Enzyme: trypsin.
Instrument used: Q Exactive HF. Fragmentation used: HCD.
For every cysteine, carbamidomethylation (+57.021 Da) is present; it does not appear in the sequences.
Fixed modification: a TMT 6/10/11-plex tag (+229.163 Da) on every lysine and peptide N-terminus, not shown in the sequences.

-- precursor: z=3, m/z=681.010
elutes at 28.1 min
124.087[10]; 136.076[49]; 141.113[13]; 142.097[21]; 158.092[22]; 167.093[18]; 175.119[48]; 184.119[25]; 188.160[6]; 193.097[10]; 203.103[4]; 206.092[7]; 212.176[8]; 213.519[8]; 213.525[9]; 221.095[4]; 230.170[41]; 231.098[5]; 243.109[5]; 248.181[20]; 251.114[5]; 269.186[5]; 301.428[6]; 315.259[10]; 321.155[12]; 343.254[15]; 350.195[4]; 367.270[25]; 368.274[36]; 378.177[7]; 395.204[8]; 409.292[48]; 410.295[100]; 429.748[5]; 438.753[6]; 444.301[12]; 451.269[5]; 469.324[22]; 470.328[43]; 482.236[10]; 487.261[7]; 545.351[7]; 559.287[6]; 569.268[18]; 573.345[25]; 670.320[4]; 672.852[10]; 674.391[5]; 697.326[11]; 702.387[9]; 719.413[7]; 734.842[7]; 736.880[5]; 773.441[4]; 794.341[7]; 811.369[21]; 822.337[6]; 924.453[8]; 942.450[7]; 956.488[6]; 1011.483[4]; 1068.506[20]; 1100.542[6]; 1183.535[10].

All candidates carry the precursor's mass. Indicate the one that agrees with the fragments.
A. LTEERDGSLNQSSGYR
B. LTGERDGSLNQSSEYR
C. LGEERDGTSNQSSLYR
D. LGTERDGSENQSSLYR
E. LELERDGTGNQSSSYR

A - LTEERDGSLNQSSGYR. Tally of matched b and y ions: 21 for A, 3 for B, 3 for C, 3 for D and 2 for E.

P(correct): 0.99
Peak labels: 136.076 = imm. Y | 158.092 = y1-17 | 175.119 = y1 | 203.103 = internal TE-28 | 230.170 = cleaved tag | 231.098 = internal TE | 243.109 = internal NQ | 315.259 = a1 | 321.155 = y2-17 | 343.254 = b1 | 378.177 = y3-17 | 395.204 = y3 | 429.748 = b5(2+) | 444.301 = b2 | 482.236 = y4 | 487.261 = b6(2+) | 545.351 = a3 | 559.287 = b8(2+) | 569.268 = y5 | 573.345 = b3 | 670.320 = y12(2+) | 672.852 = b10(2+) | 674.391 = a4 | 697.326 = y6 | 702.387 = b4 | 734.842 = y13(2+) | 736.880 = b11(2+) | 794.341 = y7-17 | 811.369 = y7 | 924.453 = y8 | 956.488 = b6-17 | 1011.483 = y9 | 1068.506 = y10 | 1100.542 = b8-17 | 1183.535 = y11